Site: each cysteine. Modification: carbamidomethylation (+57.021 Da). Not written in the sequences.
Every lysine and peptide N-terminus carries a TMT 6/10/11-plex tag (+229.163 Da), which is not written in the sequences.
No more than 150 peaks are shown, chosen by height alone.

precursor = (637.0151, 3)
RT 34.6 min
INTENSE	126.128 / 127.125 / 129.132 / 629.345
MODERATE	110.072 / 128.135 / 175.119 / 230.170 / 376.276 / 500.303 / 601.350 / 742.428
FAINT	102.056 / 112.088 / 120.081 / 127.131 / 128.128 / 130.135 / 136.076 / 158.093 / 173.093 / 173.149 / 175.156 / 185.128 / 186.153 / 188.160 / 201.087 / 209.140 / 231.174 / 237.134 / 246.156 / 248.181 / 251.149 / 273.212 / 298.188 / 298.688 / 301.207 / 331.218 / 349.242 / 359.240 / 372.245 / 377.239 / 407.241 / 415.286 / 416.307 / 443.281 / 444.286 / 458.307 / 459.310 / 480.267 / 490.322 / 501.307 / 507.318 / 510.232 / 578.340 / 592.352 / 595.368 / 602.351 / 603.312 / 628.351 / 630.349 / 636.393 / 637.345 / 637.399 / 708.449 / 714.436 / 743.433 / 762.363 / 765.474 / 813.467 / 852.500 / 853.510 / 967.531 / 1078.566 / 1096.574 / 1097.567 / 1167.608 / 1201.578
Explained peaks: 175.119 y_1+ +R | 246.156 y_2+ +A | 359.240 y_3+ +L | 458.307 y_4+ +V | 595.368 y_5+ +H | 298.188 y_5++ | 708.449 y_6+ +L | 765.474 y_7+ +G | 852.500 y_8+ +S | 967.531 y_9+ +D | 1096.574 y_10+ +E | 1167.608 y_11+ +A | 301.207 b_1+ +A | 372.245 b_2+ +A | 443.281 b_3+ +A | 500.303 b_4+ +G | 629.345 b_5+ +E | 742.428 b_6+ +L | 813.467 b_7+ +A | 1201.578 b_11+ | 158.093 y_1-NH3+ | 578.340 y_5-NH3+ | 1078.566 y_10-H2O+ | 273.212 a_1+ | 415.286 a_3+ | 601.350 a_5+ | 714.436 a_6+ | 173.093 AE-CO internal | 185.128 LA internal | 201.087 AE internal | 209.140 HV-CO internal | 237.134 HV internal | 251.149 LH internal | 407.241 GLHV internal | 102.056 Imm-E | 110.072 Imm-H | 112.088 Imm-R-NH3 | 230.170 cleaved tag | 126.128 reporter | 127.125 reporter | 127.131 reporter | 128.128 reporter | 128.135 reporter | 129.132 reporter | 130.135 reporter | 231.174 cleaved tag 13C | 298.688 y_5++ 13C | 444.286 b_3+ 13C | 459.310 y_4+ 13C | 501.307 b_4+ 13C | 602.351 a_5+ 13C | 630.349 b_5+ 13C | 743.433 b_6+ 13C | 853.510 y_8+ 13C
ID: AAAGELAEDSGLHVLAR
Match confidence: 99%
Other candidates: nothing close
PTMs: only the fixed ones
Theoretical neutral mass: 1908.0268 Da
Precursor mass error: -1.7 ppm
Bond coverage: 16 of 16
Taxon: Danio rerio

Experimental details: The sample derives from Danio rerio. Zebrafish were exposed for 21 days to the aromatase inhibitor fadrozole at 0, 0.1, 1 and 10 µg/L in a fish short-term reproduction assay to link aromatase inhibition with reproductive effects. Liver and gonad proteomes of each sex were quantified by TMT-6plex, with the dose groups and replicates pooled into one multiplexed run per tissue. The peptides result from digestion with trypsin. Note that the instrument was Q Exactive.